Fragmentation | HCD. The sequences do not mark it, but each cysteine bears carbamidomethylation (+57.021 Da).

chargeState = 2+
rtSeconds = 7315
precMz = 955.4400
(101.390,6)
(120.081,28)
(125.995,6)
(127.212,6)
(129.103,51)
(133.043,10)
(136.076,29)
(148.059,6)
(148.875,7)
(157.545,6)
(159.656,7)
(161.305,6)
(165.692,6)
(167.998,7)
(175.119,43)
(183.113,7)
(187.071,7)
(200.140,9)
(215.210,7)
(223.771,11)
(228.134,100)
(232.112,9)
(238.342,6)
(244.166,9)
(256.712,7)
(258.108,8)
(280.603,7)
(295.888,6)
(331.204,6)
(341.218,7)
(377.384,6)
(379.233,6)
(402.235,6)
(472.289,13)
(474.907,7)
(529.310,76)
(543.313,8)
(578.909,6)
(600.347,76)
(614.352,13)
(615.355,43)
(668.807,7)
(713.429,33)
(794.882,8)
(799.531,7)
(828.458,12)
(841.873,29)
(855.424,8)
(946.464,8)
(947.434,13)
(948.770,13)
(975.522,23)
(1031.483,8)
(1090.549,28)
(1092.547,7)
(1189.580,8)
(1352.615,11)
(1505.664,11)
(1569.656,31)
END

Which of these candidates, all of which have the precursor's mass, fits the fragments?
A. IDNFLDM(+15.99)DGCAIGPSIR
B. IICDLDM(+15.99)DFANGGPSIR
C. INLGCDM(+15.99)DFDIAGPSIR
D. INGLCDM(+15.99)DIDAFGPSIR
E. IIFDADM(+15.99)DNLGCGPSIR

Option C: INLGCDM(+15.99)DFDIAGPSIR. Matched b and y ions: 4 for A, 3 for B, 13 for C, 8 for D and 3 for E.

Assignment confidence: high, 99%
Interpreted peaks:
175.119: y1
472.289: y4
529.310: y5
600.347: y6
713.429: y7
828.458: y8
975.522: y9
1090.549: y10
1352.615: y12
1569.656: y14
841.873: y15²⁺
228.134: b2
341.218: b3
1505.664: y14-CH4SO
200.140: a2
120.081: immonium F
133.043: immonium C(cam)